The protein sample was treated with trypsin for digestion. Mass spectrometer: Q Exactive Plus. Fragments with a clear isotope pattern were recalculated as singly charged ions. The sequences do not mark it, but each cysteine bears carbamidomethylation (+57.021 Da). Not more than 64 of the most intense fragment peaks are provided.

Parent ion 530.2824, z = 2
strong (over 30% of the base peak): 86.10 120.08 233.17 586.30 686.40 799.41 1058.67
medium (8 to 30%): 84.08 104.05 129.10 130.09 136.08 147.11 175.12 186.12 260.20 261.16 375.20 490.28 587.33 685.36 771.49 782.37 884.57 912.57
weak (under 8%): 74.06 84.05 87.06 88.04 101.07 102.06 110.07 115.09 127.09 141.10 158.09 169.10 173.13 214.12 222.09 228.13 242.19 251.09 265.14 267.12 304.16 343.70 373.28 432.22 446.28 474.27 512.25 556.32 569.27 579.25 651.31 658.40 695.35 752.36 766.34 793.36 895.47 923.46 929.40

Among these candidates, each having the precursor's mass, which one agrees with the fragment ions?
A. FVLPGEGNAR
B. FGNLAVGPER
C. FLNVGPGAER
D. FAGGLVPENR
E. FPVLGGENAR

Selected: C, FLNVGPGAER. The counts of b and y ions that match are 1 for A, 3 for B, 10 for C, 1 for D and 1 for E.

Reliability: very high, 99%
Ion assignments: 86.10 is immonium L/I, 586.30 is y6, 120.08 is immonium F, 799.41 is y8, 233.17 is a2, 375.20 is b3, 261.16 is b2, 685.36 is b7, 186.12 is int(NV-28), 175.12 is y1, 782.37 is y8-17, 87.06 is immonium N, 228.13 is int(LN), 214.12 is int(NV), 569.27 is y6-17, 84.05 is immonium E-18, 432.22 is y4, 446.28 is a4, 102.06 is immonium E, 265.14 is y5^2+, 304.16 is y2, 474.27 is b4, 158.09 is y1-17, 895.47 is y9-17, 512.25 is y5-17